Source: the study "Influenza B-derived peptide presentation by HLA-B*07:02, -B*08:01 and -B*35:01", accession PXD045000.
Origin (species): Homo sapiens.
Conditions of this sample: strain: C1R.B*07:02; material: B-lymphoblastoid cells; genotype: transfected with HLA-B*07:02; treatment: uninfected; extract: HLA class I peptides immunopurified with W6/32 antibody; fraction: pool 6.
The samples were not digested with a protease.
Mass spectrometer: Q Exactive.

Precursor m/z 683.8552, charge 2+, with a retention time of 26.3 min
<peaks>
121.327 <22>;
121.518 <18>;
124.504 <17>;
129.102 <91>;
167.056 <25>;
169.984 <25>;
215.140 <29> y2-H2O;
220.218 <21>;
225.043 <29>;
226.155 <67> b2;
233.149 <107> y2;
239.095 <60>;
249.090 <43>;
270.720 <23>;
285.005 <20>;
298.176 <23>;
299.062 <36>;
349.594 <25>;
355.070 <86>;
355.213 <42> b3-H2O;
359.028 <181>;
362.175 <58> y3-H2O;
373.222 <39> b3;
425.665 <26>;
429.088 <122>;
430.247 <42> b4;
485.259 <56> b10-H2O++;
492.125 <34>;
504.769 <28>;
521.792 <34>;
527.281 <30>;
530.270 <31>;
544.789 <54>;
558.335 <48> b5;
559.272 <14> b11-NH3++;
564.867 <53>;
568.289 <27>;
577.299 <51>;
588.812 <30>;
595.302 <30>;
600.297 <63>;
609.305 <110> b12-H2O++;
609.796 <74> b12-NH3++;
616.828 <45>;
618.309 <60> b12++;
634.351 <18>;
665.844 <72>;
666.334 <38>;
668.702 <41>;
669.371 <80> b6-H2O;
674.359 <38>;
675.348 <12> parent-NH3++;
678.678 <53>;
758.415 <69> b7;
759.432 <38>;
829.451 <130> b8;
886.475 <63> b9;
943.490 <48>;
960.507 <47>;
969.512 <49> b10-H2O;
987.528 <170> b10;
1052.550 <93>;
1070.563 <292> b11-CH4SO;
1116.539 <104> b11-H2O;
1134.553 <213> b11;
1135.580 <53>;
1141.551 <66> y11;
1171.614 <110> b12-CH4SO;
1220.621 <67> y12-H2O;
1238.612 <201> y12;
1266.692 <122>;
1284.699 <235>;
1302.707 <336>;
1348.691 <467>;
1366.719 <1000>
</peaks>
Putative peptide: KPFGKEAAGTM(ox)TL
Reliability: 0.99
Chemical formula: C60H99N15O19S
Error: -0.3 ppm
Bonds covered: 11 of 12
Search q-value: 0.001
Residues the ladder does not order: E6-A7